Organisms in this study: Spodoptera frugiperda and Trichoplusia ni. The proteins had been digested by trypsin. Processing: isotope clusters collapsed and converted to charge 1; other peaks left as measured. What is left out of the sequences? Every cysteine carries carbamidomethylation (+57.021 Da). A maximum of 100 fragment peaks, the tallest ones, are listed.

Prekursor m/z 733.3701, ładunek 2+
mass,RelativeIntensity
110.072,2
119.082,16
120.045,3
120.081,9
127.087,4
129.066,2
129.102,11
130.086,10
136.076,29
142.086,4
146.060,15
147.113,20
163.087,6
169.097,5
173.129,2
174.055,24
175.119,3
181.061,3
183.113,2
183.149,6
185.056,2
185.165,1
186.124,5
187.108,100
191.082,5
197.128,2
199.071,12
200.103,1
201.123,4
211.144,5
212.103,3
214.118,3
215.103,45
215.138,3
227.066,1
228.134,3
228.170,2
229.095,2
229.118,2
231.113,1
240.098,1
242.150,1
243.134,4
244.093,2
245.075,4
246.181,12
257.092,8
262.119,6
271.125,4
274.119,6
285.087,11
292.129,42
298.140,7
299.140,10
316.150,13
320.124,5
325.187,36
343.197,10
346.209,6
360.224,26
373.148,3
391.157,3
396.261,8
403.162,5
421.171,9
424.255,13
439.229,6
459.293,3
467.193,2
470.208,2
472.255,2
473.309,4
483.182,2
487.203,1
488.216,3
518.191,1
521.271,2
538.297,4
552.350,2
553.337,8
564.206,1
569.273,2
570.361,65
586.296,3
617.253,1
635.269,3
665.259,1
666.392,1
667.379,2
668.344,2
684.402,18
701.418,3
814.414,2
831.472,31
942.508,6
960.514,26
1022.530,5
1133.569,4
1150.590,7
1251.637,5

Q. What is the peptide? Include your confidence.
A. DVTW(kyn)EFNPLNVK
P(correct): 90%
Competing matches: none close

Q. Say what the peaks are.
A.
147.113	y_1
246.181	y_2
360.224	y_3
473.309	y_4
570.361	y_5
684.402	y_6
831.472	y_7
960.514	y_8
1150.590	y_9
1251.637	y_10
215.103	b_2
316.150	b_3
635.269	b_5
129.102	y_1-H2O
130.086	y_1-NH3
228.170	y_2-H2O
343.197	y_3-NH3
553.337	y_5-NH3
667.379	y_6-NH3
942.508	y_8-H2O
1133.569	y_9-NH3
298.140	b_3-H2O
488.216	b_4-H2O
617.253	b_5-H2O
187.108	a_2
173.129	int. VT-CO
183.113	int. VT-H2O
183.149	int. PL-CO
186.124	int. NV-CO
201.123	int. VT
211.144	int. PL
212.103	int. NP
214.118	int. NV
228.134	int. LN
262.119	int. FN
274.119	int. TW(kyn)-H2O
292.129	int. TW(kyn)
320.124	int. W(kyn)E
325.187	int. NPL
403.162	int. TW(kyn)E-H2O
421.171	int. TW(kyn)E
424.255	int. PLNV
439.229	int. NPLN
467.193	int. W(kyn)EF
472.255	int. FNPL
120.081	immonium F